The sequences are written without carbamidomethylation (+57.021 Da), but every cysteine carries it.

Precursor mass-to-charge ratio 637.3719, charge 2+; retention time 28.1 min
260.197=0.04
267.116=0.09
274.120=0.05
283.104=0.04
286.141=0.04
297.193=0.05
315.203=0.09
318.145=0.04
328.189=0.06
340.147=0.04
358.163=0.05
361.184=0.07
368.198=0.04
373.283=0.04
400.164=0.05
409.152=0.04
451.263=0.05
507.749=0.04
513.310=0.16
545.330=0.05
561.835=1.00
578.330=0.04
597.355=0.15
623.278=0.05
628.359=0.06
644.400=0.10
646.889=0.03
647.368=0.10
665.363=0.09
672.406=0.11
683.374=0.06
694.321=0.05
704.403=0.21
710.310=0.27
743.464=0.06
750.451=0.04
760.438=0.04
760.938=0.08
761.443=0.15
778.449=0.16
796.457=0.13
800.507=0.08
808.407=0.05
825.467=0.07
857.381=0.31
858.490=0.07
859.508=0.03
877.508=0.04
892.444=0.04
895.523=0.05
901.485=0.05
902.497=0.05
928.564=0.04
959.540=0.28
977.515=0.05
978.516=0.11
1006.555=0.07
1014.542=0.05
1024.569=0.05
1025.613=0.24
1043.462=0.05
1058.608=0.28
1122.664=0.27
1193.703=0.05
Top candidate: SKVTDVVGDLLK
Match confidence: 0.99
Mods: none; Calculated monoisotopic mass: 1272.7289 Da; Error: +0.3 ppm; Matched intensity: 18%; Organism: Myxococcus xanthus; Measured neutral mass: 1272.729 Da
Ion assignments:
260.197=0.04 <y_2>
267.116=0.09 <none>
274.120=0.05 <none>
283.104=0.04 <none>
286.141=0.04 <none>
297.193=0.05 <b_3-H2O>
315.203=0.09 <b_3>
318.145=0.04 <none>
328.189=0.06 <none>
340.147=0.04 <none>
358.163=0.05 <none>
361.184=0.07 <none>
368.198=0.04 <none>
373.283=0.04 <y_3>
400.164=0.05 <none>
409.152=0.04 <none>
451.263=0.05 <none>
507.749=0.04 <none>
513.310=0.16 <none>
545.330=0.05 <y_5>
561.835=1.00 <none>
578.330=0.04 <none>
597.355=0.15 <none>
623.278=0.05 <none>
628.359=0.06 <p-H2O++>
644.400=0.10 <y_6>
646.889=0.03 <none>
647.368=0.10 <none>
665.363=0.09 <none>
672.406=0.11 <none>
683.374=0.06 <none>
694.321=0.05 <none>
704.403=0.21 <none>
710.310=0.27 <none>
743.464=0.06 <y_7>
750.451=0.04 <none>
760.438=0.04 <none>
760.938=0.08 <none>
761.443=0.15 <none>
778.449=0.16 <none>
796.457=0.13 <none>
800.507=0.08 <none>
808.407=0.05 <none>
825.467=0.07 <none>
857.381=0.31 <none>
858.490=0.07 <y_8>
859.508=0.03 <none>
877.508=0.04 <none>
892.444=0.04 <none>
895.523=0.05 <none>
901.485=0.05 <none>
902.497=0.05 <none>
928.564=0.04 <none>
959.540=0.28 <y_9>
977.515=0.05 <none>
978.516=0.11 <none>
1006.555=0.07 <none>
1014.542=0.05 <b_10>
1024.569=0.05 <none>
1025.613=0.24 <none>
1043.462=0.05 <none>
1058.608=0.28 <y_10>
1122.664=0.27 <none>
1193.703=0.05 <none>

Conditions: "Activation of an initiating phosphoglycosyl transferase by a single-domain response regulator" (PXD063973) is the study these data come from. The sample under study is from Myxococcus xanthus DK 1622. Sample details: strain: DK1622 background; material: cells. The protease here was trypsin. Setup: Orbitrap Exploris 480, HCD.